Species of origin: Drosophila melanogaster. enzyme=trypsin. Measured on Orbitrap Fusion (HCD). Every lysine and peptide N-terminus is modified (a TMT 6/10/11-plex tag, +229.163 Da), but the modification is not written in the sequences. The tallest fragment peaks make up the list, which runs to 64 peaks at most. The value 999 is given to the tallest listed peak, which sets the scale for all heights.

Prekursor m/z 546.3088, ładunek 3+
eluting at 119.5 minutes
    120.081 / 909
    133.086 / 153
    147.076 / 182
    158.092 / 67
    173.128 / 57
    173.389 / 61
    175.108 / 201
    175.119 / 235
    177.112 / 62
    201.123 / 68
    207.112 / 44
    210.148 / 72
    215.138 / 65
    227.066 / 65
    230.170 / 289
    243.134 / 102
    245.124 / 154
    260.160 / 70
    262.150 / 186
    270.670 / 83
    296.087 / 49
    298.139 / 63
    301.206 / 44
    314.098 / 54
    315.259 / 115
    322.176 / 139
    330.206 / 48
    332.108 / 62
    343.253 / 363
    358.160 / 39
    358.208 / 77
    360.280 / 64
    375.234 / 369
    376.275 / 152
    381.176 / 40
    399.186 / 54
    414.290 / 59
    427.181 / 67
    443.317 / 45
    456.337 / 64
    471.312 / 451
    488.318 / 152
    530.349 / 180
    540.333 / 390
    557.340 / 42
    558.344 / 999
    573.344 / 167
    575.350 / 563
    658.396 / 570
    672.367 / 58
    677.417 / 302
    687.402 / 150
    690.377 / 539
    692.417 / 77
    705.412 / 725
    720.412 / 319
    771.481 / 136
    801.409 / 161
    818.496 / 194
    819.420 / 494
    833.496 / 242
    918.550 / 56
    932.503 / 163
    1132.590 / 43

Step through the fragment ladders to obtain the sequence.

With m/z 546.3088 and charge 3+, the precursor has a neutral mass of 1635.905 Da.

y series, reading in from the C-terminus, initial value water plus a proton (19.018):
y1 175.119: +156.101 = R
y2 262.150: +87.031 = S
y3 375.234: +113.084 = L/I
y4 488.318: +113.084 = L/I
y5 575.350: +87.032 = S
y6 690.377: +115.027 = D
y7 819.420: +129.043 = E
y8 932.503: +113.083 = L/I
Mass difference, last y ion to MH+: 704.41 = residues left unassigned

We read the b series from the N-terminus, starting from a proton (1.007):
b1 343.253: +342.246 = L/I with the terminal +229.16
b2 471.312: +128.059 = Q
b3 558.344: +87.032 = S
b4 705.412: +147.068 = F
b5 818.496: +113.084 = L/I

Answer: the peptide is LQSFLEDSLLSR, with calculated mass 1635.903 Da. The mass differences alone cannot distinguish L from I.

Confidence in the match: firm, 99%
Peak annotations:
558.344 b3
120.081 imm(F)
705.412 b4
575.350 y5
690.377 y6
819.420 y7
471.312 b2
540.333 b3-H2O
375.234 y3
343.253 b1
677.417 a4
230.170 tag ion
175.119 y1
818.496 b5
262.150 y2
530.349 a3
932.503 y8
801.409 y7-H2O
245.124 y2-NH3
488.318 y4
687.402 b4-H2O
315.259 a1
243.134 int LE
358.208 y3-NH3
201.123 int SL
158.092 y1-NH3
215.138 int LE-CO
332.108 int EDS
672.367 y6-H2O
173.128 int SL-CO
314.098 int EDS-H2O
443.317 a2
557.340 y5-H2O
358.160 int LED